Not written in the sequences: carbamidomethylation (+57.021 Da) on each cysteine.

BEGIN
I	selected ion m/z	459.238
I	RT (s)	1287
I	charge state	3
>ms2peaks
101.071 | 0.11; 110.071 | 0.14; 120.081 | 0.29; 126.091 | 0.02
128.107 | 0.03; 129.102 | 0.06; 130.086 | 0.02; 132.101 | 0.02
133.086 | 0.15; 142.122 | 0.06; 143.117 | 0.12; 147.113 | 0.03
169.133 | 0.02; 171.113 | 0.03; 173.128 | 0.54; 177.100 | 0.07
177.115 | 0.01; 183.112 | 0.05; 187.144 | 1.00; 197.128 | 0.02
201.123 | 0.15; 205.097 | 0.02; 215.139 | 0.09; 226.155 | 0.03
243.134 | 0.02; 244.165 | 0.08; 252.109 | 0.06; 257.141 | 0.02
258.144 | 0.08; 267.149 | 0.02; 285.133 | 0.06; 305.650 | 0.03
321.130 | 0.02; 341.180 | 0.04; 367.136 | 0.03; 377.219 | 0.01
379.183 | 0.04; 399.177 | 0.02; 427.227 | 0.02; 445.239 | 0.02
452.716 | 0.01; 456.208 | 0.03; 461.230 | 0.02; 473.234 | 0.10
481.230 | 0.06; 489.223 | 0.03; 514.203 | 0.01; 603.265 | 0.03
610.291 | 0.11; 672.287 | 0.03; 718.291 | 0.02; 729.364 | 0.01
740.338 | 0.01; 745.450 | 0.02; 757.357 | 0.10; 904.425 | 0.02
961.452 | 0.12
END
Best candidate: TLSLGFFHNS(fo)PK, 90%
Mods: formylation on S10
Elemental formula: C64H94N16O18
Calculated monoisotopic mass: 1374.6932 Da
Bonds covered: 8 of 11
Source protein: NACHT, LRR and PYD domains-containing protein 3 (Nlrp3, Q8R4B8)
Location: 676-687
Organism: Mus musculus
Order taken from the database: T1-L2, S3-L4, N9-S10
Assigned peaks: 110.071 -> imm H, 120.081 -> imm F, 129.102 -> y1-18, 130.086 -> y1-17, 143.117 -> int. LG-28, 147.113 -> y1, 171.113 -> int. LG, 173.128 -> int. LS-28, 177.100 -> int. GF-28, 183.112 -> int. LS-18, 187.144 -> a2, 197.128 -> b2-18, 201.123 -> int. LS, 205.097 -> int. GF, 215.139 -> b2, 226.155 -> y2-18, 244.165 -> y2, 252.109 -> int. HN, 258.144 -> int. SLG, 285.133 -> int. FH, 305.650 -> y5^2+, 341.180 -> y3-18, 367.136 -> int. HNS(fo), 379.183 -> y6^2+, 399.177 -> int. FHN, 452.716 -> y7^2+, 456.208 -> y4-17, 473.234 -> y4, 481.230 -> y8^2+, 489.223 -> int. GFFH, 514.203 -> int. FHNS(fo), 610.291 -> y5, 740.338 -> y6-17, 757.357 -> y6, 904.425 -> y7, 961.452 -> y8

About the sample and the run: The sample originates from Mus musculus. Protein cleavage by trypsin. Fragmentation: HCD; instrument: Q Exactive HF.